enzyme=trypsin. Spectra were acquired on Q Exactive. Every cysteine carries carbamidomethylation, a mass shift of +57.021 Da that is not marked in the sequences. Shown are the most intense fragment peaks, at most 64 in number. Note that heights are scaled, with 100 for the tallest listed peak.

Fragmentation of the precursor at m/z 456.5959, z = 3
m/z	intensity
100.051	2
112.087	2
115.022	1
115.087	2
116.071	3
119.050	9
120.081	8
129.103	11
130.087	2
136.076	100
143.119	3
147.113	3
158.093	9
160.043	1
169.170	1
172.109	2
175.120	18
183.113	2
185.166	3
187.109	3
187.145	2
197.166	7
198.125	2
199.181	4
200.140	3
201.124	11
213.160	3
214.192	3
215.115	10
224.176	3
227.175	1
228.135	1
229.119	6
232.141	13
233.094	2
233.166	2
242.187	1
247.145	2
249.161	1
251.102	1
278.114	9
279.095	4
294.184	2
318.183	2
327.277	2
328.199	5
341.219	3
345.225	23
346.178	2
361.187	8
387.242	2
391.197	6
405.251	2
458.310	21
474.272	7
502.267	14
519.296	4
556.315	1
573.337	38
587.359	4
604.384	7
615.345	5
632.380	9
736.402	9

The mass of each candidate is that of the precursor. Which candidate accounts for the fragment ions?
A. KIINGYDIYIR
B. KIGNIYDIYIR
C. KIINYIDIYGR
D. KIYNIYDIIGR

Answer: D
b and y ions that find a matching peak: 2 for A, 2 for B, 5 for C and 10 for D.

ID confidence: high
Ions assigned: {"Imm-Y": 136.08, "y5": 573.34, "y3": 345.23, "y4": 458.31, "y1": 175.12, "b4-NH3": 502.27, "y2": 232.14, "int DI-CO": 201.12, "y2-NH3": 215.12, "y1-NH3": 158.09, "int YN": 278.11, "b5": 632.38, "y6": 736.40, "a5": 604.38, "int IYN": 391.20, "int DI": 229.12, "y3-NH3": 328.20, "int II-CO": 199.18, "b4": 519.30, "b2-H2O": 224.18, "a2": 214.19, "int NI-CO": 200.14, "Imm-R-NH3": 112.09, "b3": 405.25, "b3-H2O": 387.24, "int II": 227.18, "y5-NH3": 556.32, "int NI": 228.14, "b2": 242.19}